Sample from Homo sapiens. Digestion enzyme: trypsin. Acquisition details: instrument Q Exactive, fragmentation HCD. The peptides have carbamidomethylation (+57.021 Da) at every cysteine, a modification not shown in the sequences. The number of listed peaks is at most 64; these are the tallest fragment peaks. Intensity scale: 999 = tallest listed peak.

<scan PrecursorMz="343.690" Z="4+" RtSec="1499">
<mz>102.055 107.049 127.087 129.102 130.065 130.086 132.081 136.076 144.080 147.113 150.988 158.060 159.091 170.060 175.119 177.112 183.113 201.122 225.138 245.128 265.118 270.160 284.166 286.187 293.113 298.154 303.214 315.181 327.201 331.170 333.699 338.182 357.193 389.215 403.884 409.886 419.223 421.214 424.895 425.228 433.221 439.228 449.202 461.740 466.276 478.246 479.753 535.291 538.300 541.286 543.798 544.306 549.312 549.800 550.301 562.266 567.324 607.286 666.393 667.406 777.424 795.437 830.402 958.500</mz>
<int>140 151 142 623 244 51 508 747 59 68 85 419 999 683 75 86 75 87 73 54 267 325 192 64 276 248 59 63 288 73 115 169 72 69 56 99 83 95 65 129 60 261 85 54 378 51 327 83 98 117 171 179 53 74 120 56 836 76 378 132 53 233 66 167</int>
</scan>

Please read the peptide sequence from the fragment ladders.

Converting the precursor at m/z 343.690 (4+) to neutral mass gives 1370.731 Da.

The y ions, taken from the C-terminus, build up from water plus a proton (19.018):
y1 147.113: +128.095 = K
y2 303.214: +156.101 = R
y3 466.276: +163.062 = Y
y4 567.324: +101.048 = T
y5 666.393: +99.069 = V
y6 795.437: +129.044 = E
y7 958.500: +163.063 = Y
From the last y ion up to MH+: 413.24 = a gap (residues unknown)

That gives <413.24>YEVTYRK; these steps do not settle the rest.

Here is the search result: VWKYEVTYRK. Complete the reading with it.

VWK accounts for the 413.24 gap (calc. 413.243).
The whole peptide comes to 1370.735 Da, against 1370.731 measured.

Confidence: 99%
Fragment assignments:
E immonium	102.06
y1-H2O	129.10
y1-NH3	130.09
Y immonium	136.08
y1	147.11
W immonium	159.09
internal VT-H2O	183.11
internal VT	201.12
internal TY	265.12
y4^2	284.17
y2-NH3	286.19
internal YE	293.11
y2	303.21
internal WK	315.18
y5^2	333.70
y6-H2O^2	389.22
y9^3	424.90
y3	466.28
internal WKY	478.25
y7^2	479.75
y8-NH3^2	535.29
y8^2	543.80
y4-H2O	549.31
y4-NH3	550.30
y4	567.32
internal WKYE	607.29
y5	666.39
y6-H2O	777.42
y6	795.44
y7	958.50